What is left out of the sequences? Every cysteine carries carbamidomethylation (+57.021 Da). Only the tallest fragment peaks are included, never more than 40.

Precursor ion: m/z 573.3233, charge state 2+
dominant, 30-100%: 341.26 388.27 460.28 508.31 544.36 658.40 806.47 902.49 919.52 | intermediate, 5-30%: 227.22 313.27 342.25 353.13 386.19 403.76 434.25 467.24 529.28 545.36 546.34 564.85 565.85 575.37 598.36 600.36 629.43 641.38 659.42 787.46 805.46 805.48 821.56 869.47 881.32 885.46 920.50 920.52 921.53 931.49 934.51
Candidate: ILNFNGVNVR
Conf.: very strong
Modifications: none; Calculated mass: 1144.6353 Da; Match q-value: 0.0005; Organism: Saccharomyces cerevisiae; Order taken from the database: G6-V7, N8-R10
Ions assigned: 388.27: y3, 544.36: y5, 658.40: y6, 805.46: y7, 919.52: y8, 227.22: b2, 341.26: b3, 902.49: y8-17, 313.27: a3, 460.28: y8(2+) or a4, 641.38: b6-18 or y6-17, 545.36: y5 isotope, 920.50: y8 isotope

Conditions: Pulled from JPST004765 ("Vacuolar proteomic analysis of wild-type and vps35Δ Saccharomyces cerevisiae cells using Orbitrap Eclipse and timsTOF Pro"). The sample was taken from Saccharomyces cerevisiae. Recorded for this sample: strain: BY4741; material: isolated vacuoles; genotype: wild type; time: stationary phase. Cleaved with trypsin. Fragment masses are of low resolution, good to about 0.5 m/z.